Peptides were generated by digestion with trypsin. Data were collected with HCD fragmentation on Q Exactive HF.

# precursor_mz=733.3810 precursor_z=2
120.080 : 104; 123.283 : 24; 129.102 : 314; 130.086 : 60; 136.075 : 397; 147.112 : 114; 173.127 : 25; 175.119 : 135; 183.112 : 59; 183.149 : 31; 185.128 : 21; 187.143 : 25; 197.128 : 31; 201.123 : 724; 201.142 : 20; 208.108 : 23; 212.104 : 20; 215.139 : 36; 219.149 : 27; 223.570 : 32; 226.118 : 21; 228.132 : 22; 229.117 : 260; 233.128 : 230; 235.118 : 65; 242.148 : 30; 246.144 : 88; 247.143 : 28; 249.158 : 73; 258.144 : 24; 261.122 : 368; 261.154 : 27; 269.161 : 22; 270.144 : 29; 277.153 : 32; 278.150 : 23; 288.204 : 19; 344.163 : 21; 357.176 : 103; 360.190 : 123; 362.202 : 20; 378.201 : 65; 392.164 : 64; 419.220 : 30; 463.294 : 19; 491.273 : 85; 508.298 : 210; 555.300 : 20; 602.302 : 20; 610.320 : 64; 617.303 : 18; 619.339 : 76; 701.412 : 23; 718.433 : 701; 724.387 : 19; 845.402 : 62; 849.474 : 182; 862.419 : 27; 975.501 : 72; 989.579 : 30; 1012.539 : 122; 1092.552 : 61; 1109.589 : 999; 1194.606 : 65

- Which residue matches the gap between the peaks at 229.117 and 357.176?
  Between the peaks lies a gap of 128.059, matching glutamine (Q), for which the residue mass is 128.059.

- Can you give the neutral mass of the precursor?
  Subtract 1.00728 from the m/z and multiply the result by 2: 1464.747 Da.

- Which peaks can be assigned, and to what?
  175.119 -> y1 +R, 508.298 -> y4 +PHV, 718.433 -> y6 +PL, 849.474 -> y7 +M, 1012.539 -> y8 +Y, 1109.589 -> y9 +P, 555.300 -> y9^2, 229.117 -> b2 +DL, 357.176 -> b3 +Q, 491.273 -> y4-17, 701.412 -> y6-17, 1092.552 -> y9-17, 201.123 -> a2, 724.387 -> prec-18^2, 226.118 -> int QP, 233.128 -> int PY-28, 235.118 -> int PH, 242.148 -> int LQ, 261.122 -> int PY, 392.164 -> int PYM, 602.302 -> int PYMPL, 136.075 -> imm Y

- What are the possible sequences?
  DLQPYMPLPHVR (firm, 99%)

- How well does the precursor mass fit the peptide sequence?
  The theoretical m/z is 733.3847, which gives an error of -5.0 ppm.